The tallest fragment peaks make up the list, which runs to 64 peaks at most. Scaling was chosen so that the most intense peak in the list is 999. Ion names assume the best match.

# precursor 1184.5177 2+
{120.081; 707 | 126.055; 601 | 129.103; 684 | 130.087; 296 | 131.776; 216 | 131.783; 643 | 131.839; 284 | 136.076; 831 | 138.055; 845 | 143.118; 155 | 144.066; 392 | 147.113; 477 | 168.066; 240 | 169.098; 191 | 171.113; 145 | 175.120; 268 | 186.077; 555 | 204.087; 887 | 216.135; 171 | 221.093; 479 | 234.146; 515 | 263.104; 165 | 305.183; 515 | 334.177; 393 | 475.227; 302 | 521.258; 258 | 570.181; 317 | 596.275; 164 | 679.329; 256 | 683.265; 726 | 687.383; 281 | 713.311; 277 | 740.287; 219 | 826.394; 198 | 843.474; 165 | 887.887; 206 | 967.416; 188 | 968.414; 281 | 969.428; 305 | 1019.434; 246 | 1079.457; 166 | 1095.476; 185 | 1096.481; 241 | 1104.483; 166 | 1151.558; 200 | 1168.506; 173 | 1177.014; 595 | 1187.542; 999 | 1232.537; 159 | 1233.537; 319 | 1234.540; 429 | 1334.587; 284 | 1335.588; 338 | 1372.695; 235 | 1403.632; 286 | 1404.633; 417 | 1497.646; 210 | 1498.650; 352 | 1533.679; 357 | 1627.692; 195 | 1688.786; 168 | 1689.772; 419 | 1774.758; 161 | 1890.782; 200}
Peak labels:
- 120.081: imm F
- 129.103: y(1)-H2O
- 130.087: y(1)-NH3
- 136.076: imm Y
- 147.113: y(1)
- 216.135: y(2)-H2O
- 221.093: b(2)
- 234.146: y(2)
- 305.183: y(3)
- 334.177: b(3)
- 521.258: y(5)
- 596.275: b(5)
- 679.329: y(7)
- 967.416: y(9)
- 1095.476: y(10)
- 1096.481: y(10) 13C
- 1232.537: y(11)
Sequence: YGLFDFEYTHQC[Carbamidomethyl]QGTSEASK (99%)
Mods: carbamidomethylation on C12
Calculated mass: 2367.0114 Da
Mass error: +4.0 ppm
Intensity explained: 29%
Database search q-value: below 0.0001
Protein's organism: Bombyx mori
Precursor neutral mass: 2367.021 Da

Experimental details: The sample derives from Bombyx mori. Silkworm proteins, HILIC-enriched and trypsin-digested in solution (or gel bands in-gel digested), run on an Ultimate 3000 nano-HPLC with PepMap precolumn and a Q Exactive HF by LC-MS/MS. Sample details: extract: HILIC glycopeptide enrichment, trypsin in-solution digest. Proteins were digested with trypsin. Mass spectrometer: Q Exactive HF. Fragmentation method: HCD.